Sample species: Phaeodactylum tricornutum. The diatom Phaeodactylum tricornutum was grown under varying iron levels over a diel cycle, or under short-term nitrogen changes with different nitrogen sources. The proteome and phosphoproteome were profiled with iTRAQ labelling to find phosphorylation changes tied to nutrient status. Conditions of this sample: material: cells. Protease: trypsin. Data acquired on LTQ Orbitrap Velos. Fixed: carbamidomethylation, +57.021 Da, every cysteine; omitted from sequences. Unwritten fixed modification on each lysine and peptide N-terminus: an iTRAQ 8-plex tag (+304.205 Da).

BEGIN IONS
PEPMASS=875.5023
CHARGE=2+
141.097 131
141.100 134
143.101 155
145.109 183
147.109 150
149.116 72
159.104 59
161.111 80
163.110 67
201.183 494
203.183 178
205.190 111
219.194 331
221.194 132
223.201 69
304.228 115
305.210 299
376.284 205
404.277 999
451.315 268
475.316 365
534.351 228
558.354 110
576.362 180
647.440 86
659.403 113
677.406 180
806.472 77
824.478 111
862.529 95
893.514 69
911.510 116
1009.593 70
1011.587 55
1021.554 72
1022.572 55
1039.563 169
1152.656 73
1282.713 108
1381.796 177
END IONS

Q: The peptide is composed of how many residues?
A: 10 amino acid residues.

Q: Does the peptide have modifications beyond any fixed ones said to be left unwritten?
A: Yes, the peptide is modified: oxidation on M9.

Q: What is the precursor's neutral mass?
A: Subtract 1.00728 from the m/z and multiply the result by 2: 1748.990 Da.

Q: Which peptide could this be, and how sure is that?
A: VATTFSQLM(+15.99)K
How sure: almost certain, 99%

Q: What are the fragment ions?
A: 305.210 [tag ion], 376.284 [a1], 404.277 [b1], 451.315 [y1], 475.316 [b2], 534.351 [y2-CH4SO], 558.354 [b3-H2O], 576.362 [b3], 659.403 [b4-H2O], 677.406 [b4], 806.472 [b5-H2O], 824.478 [b5], 862.529 [y5-CH4SO], 911.510 [b6], 1009.593 [y6-CH4SO], 1021.554 [b7-H2O], 1039.563 [b7], 1152.656 [b8]

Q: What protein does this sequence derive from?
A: ATP synthase subunit O, mitochondrial (PTTT1_LOCUS46706, A0A8J9SHL9), residues 133 to 142.

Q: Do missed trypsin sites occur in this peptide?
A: Count: 0.

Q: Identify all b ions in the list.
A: b1, b2, b3, b4, b5, b6, b7 and b8.